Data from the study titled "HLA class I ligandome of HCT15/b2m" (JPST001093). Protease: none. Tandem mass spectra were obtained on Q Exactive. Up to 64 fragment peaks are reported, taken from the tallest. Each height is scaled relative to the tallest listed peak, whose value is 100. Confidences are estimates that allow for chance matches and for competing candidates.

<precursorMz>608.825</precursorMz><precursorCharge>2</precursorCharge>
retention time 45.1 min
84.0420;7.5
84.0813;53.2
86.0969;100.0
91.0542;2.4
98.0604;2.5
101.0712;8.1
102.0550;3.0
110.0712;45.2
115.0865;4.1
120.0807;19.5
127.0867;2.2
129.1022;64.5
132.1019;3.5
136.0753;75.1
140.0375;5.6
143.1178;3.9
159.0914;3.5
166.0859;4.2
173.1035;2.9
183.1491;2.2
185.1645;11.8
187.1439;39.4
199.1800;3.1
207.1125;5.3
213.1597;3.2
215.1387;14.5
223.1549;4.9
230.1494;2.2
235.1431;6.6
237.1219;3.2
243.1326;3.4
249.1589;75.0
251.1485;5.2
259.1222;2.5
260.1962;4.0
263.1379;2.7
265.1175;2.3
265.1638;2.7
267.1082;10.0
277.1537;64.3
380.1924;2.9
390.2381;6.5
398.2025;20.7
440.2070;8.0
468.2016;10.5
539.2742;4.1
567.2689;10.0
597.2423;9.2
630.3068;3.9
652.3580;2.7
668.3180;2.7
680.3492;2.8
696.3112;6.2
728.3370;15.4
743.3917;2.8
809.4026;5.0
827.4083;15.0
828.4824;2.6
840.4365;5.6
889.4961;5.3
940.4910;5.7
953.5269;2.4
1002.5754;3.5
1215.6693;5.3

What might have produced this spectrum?
IYIVGGCLHEL
Posterior probability: 99%

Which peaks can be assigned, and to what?
86.0969 = L/I immonium, 102.0550 = E immonium, 110.0712 = H immonium, 132.1019 = y1, 136.0753 = Y immonium, 185.1645 = int IV-CO, 213.1597 = int IV, 223.1549 = int LH-CO, 243.1326 = y2-H2O, 249.1589 = a2, 251.1485 = int LH, 267.1082 = int HE, 277.1537 = b2, 380.1924 = y3-H2O, 390.2381 = b3, 398.2025 = y3, 728.3370 = y7, 809.4026 = y8-H2O, 827.4083 = y8, 940.4910 = y9

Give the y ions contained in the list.
y1, y3, y7, y8 and y9.

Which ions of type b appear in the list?
b2 and b3.

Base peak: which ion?
mz=86.0969; ion=L/I immonium; description=the immonium ion of leucine or isoleucine